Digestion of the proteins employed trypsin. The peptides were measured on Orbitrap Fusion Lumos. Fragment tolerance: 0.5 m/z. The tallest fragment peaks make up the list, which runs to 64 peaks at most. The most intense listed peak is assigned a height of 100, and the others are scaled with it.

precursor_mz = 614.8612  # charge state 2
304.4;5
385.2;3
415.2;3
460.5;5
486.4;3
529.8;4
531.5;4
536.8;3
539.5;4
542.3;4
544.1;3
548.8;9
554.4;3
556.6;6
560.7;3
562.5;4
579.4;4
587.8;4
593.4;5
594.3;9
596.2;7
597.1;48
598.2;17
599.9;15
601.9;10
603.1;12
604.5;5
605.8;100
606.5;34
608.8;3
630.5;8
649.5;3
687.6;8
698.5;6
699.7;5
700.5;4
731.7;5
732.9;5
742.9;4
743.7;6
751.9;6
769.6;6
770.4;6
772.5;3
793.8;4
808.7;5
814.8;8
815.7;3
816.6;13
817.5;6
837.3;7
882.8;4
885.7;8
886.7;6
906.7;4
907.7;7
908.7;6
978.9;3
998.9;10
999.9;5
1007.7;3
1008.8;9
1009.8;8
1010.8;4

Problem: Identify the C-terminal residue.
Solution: The residue is lysine (K).

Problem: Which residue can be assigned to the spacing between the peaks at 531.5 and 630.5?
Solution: With a residue mass of 99.1, valine (V) matches the gap of 99.0.

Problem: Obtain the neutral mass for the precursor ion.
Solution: Mass (neutral) 1227.708 Da, computed as (m/z − 1.00728) × 2.

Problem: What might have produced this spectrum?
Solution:
  TELAALVALEAK | almost certain

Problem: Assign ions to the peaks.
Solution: {"y4": 460.5, "y5": 531.5, "y6": 630.5, "y7": 743.7, "y8": 814.8, "y9": 885.7, "y10": 998.9, "b5": 486.4, "b7": 698.5, "b8": 769.6, "b9": 882.8, "precursor-H2O++": 605.8, "y8 13C": 815.7, "y10 13C": 999.9}

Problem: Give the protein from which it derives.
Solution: WEB family protein (SELMODRAFT_406289, D8R1W3), residues 303 to 314; the same sequence is also encoded elsewhere (other genes: 1).